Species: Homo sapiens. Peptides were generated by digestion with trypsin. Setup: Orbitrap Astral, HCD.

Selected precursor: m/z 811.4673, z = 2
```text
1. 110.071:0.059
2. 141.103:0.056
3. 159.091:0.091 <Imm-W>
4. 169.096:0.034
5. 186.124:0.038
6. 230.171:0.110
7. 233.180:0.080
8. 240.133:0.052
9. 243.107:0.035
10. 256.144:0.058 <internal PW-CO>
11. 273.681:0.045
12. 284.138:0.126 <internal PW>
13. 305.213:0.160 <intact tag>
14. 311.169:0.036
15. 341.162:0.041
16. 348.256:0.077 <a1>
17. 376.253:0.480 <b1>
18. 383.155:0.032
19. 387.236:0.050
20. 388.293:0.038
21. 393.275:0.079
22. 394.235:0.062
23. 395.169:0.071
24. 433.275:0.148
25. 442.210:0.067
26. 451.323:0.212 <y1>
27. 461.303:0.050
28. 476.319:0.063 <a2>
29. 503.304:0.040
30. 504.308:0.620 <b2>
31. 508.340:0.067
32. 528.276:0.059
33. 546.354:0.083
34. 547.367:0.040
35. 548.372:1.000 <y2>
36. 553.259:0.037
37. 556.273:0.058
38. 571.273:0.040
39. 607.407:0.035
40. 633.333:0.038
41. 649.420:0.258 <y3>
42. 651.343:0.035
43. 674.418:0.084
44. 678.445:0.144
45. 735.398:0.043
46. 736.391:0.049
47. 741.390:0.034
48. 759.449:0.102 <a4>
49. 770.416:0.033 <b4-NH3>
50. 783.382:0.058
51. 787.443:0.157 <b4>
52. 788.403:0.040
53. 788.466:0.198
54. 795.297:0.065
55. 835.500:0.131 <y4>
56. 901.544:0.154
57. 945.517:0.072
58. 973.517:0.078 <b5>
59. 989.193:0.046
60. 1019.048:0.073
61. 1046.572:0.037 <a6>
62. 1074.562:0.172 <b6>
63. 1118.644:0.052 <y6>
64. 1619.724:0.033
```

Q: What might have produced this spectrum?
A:
1) [+304.2071]-AQPWWTPK[+304.2071]: 99%

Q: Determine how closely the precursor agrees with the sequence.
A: m/z calculated: 811.4709. Resulting error: -4.5 ppm.

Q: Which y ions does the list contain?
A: y1, y2, y3, y4 and y6.